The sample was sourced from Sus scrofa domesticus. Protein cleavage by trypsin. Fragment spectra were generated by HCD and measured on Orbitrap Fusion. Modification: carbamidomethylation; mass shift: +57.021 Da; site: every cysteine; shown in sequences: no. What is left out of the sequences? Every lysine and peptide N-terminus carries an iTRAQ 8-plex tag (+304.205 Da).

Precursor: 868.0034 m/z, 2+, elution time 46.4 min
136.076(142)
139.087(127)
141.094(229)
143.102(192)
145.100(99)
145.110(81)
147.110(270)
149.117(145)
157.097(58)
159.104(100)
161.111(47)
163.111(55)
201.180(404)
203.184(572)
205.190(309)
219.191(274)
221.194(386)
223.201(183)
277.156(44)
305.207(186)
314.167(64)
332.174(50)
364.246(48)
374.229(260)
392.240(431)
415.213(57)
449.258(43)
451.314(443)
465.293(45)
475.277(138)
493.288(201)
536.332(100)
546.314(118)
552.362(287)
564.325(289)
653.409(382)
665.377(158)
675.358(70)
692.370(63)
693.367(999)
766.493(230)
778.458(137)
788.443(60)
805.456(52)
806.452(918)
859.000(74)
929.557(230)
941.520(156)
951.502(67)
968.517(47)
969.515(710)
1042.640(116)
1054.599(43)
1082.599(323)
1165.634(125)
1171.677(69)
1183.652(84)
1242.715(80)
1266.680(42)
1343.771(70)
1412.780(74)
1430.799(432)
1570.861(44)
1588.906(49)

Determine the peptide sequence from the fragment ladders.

The neutral mass is 1733.992 Da for the 2+ precursor at m/z 868.0034.

The y series goes from the C-terminus, and its starting value is water plus a proton (19.018):
y1 451.314: +432.296 = K(+304.21)
y2 552.362: +101.048 = T
y3 653.409: +101.047 = T
y4 766.493: +113.084 = L/I
y5 929.557: +163.064 = Y
y6 1042.640: +113.083 = L/I
y7 1171.677: +129.037 = E
y8 1242.715: +71.038 = A
y9 1343.771: +101.056 = T
From the end of the y ladder to the whole peptide (MH+): 391.23 = S with the terminal +304.21

We read the b series from the N-terminus, starting from a proton (1.007):
b1 392.240: +391.233 = S with the terminal +304.21
b2 493.288: +101.048 = T
b3 564.325: +71.037 = A
b4 693.367: +129.042 = E
b5 806.452: +113.085 = L/I
b6 969.515: +163.063 = Y
b7 1082.599: +113.084 = L/I
b8 1183.652: +101.053 = T
From the last b ion to the whole peptide (MH+ - H2O): 533.34 = possibly K(+304.21) + T (order not shown)

Record: peptide STAELYLTTK, matched; mass 1734.002 Da, calculated. Caveat: nothing in these steps tells L from I.

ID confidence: secure, 99%
Peak identities:
136.076 immonium Y
314.167 internal AEL
364.246 a1
392.240 b1
415.213 internal TAEL
451.314 y1
465.293 a2
475.277 b2-H2O
493.288 b2
536.332 a3
546.314 b3-H2O
552.362 y2
564.325 b3
653.409 y3
665.377 a4
675.358 b4-H2O
693.367 b4
766.493 y4
778.458 a5
788.443 b5-H2O
806.452 b5
859.000 parent-H2O^2+
929.557 y5
941.520 a6
951.502 b6-H2O
969.515 b6
1042.640 y6
1054.599 a7
1082.599 b7
1165.634 b8-H2O
1171.677 y7
1183.652 b8
1242.715 y8
1266.680 b9-H2O
1343.771 y9